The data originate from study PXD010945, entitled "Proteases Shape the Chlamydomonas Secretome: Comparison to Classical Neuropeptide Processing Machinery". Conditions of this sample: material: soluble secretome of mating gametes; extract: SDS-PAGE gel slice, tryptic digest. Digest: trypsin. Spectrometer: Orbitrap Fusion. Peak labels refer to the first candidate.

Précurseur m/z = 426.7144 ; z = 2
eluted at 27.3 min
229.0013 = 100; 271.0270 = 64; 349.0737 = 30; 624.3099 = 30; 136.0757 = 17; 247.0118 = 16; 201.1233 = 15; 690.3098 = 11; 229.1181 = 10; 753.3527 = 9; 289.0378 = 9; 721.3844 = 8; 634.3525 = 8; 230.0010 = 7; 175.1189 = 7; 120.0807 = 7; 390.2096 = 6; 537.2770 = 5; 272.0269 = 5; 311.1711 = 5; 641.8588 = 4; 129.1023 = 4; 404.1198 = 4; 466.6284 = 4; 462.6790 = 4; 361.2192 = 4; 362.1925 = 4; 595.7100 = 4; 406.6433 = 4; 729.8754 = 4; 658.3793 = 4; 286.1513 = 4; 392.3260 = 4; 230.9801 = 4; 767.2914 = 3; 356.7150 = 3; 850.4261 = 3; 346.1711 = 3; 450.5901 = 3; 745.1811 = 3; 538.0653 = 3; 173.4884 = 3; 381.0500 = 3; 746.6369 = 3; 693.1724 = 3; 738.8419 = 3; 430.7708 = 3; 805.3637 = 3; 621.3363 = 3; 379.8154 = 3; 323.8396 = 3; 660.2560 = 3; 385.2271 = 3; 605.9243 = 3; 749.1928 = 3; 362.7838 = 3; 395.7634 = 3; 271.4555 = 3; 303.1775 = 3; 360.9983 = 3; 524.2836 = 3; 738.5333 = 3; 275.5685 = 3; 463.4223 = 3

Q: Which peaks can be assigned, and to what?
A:
  175.12 y1 +R
  303.18 y3 +GA
  390.21 y4 +S
  537.28 y5 +F
  624.31 y6 +S
  753.35 y7 +E
  229.12 b2 +VE
  286.15 y3-NH3
  201.12 a2
  120.08 imm. F

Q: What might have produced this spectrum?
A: VESFSGAR (prob. 0.99)